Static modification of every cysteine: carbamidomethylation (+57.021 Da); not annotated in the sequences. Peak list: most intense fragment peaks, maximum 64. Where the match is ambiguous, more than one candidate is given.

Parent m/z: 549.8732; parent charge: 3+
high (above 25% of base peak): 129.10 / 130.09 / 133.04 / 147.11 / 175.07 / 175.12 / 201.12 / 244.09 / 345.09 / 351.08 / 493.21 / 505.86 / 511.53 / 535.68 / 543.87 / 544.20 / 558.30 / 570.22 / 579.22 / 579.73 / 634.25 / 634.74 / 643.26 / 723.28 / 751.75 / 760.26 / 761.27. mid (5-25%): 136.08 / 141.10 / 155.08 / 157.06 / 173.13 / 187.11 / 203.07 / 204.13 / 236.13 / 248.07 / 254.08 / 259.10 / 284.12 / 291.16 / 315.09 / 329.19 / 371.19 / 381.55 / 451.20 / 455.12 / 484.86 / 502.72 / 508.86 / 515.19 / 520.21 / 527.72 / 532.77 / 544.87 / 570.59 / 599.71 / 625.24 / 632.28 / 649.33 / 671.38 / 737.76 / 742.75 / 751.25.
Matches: {"DSCQGDSGGPVVCSGK, carrying a calcium ion in place of two protons (+37.947 Da) at an undetermined site": 0.90}
From protein: Serine protease 1 (PRSS1, P00760)
Precursor neutral mass: 1646.598 Da
Matched peaks: 147.11 -> y1, 204.13 -> y2, 291.16 -> y3, 451.20 -> y4, 649.33 -> y6, 579.22 -> y12++, 643.26 -> y13++, 723.28 -> y14++, 511.53 -> y15+++, 203.07 -> b2, 129.10 -> y1-H2O, 130.09 -> y1-NH3, 187.11 -> y2-NH3, 570.22 -> y12-H2O++, 634.25 -> y13-H2O++, 634.74 -> y13-NH3++, 345.09 -> b3-H2O, 175.07 -> a2, 543.87 -> precursor-H2O+++, 544.20 -> precursor-NH3+++, 133.04 -> imm C(cam)

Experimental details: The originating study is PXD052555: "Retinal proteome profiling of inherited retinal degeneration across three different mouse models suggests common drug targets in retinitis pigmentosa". The sample under study is from Mus musculus. Sample conditions: material: retina; genotype: wild type; health: healthy; time: postnatal day 38; setting: dark rearing to postnatal day 28, then cyclic light rearing for 9 days; sex: female. Enzymatic digestion was performed using trypsin. Instrument used: Q Exactive. Fragmentation used: HCD.